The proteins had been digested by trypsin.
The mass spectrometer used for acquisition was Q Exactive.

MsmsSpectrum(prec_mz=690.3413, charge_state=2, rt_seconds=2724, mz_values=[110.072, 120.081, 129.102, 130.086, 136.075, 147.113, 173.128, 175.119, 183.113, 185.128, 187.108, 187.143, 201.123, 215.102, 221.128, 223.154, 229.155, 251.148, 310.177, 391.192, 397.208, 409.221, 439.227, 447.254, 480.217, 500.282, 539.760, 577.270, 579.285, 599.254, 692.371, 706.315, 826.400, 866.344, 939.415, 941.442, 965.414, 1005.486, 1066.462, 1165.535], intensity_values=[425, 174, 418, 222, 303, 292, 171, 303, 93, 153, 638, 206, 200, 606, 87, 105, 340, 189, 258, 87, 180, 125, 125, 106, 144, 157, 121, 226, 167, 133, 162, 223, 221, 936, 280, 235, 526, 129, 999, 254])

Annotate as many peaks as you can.
ion	m/z
y1	147.113
y2	310.177
y7	941.442
y8^2+	539.760
b4	439.227
b5	599.254
y1-H2O	129.102
y1-NH3	130.086
b8-H2O	939.415
imm. H	110.072
imm. Y	136.075

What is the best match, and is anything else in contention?
STLHC(cam)WATIYK
Match confidence: 98%